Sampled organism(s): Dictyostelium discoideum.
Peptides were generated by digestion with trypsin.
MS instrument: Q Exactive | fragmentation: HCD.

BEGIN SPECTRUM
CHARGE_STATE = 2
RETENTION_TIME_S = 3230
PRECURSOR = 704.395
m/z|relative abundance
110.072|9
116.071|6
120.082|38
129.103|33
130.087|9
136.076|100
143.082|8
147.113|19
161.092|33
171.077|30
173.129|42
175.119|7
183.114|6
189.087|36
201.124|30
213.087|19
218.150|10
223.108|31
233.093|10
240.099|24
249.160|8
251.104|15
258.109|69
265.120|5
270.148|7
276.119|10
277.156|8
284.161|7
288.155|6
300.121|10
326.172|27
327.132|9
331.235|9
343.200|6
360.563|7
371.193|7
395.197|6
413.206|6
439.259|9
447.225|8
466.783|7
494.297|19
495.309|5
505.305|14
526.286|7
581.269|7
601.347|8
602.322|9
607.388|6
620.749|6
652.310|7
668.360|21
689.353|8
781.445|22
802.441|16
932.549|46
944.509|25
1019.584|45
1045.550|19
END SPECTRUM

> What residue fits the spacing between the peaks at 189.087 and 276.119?
The two peaks differ by 87.032; this matches serine (S), residue mass 87.032.

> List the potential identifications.
TSSISPDILYIAK (confident, 99%)

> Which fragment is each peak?
129.103 (y1-H2O), 130.087 (y1-NH3), 136.076 (imm Y), 147.113 (y1), 161.092 (a2), 171.077 (b2-H2O), 189.087 (b2), 201.124 (y2-NH3), 213.087 (internal-PD), 218.150 (y2), 249.160 (internal-LY-CO), 258.109 (b3-H2O), 270.148 (internal-SSI-H2O), 276.119 (b3), 277.156 (internal-LY), 288.155 (internal-SSI), 300.121 (internal-SPD), 326.172 (internal-PDI), 331.235 (y3), 371.193 (b4-H2O), 413.206 (internal-ISPD), 439.259 (internal-PDIL), 466.783 (y8++), 494.297 (y4), 601.347 (y11-H2O++), 602.322 (internal-PDILY), 607.388 (y5), 932.549 (y8), 1019.584 (y9)

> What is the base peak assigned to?
What appears at m/z 136.076 is imm Y, namely the immonium ion of tyrosine.

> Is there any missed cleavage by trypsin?
None.

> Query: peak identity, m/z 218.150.
Assignment for m/z 218.150: y2, i.e. the last 2 residues (AK), charge 1+.

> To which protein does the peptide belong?
propionyl-CoA carboxylase (pccA, Q553S7), residues 516 to 528.